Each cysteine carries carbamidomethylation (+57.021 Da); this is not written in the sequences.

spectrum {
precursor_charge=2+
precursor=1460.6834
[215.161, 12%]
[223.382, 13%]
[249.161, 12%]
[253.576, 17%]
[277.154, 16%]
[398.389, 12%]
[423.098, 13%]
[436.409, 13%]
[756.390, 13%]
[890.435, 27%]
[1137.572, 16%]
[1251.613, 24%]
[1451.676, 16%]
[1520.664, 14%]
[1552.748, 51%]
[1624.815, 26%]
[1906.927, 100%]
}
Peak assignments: 890.435: y8+, 1251.613: y11+ +DFV, 1552.748: y14+ +TSI, 1906.927: y17+ +PWA, 277.154: b2+ +YI, 249.161: a2+, 1451.676: p-H2O++, 423.098: CM(ox)D internal
Candidate peptides:
1. YIITTCM(ox)DPWATSIDFVDDLGAIMR (60%)
2. none of these (40%)

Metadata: Material from Nematostella vectensis was analysed. The study compares proteomes, especially toxin abundances, across life stages of the sea anemone Nematostella vectensis. Unfertilized eggs (4 replicates) were re-run separately from other stages to avoid carry-over of abundant adult toxins, and one adult female sample was re-run for comparability with the earlier dataset. The peptides come from proteins digested with trypsin. Tandem mass spectra were obtained on Q Exactive. These are deconvoluted peaks, so an ion of higher charge, the precursor included, can appear at its 1+ m/z.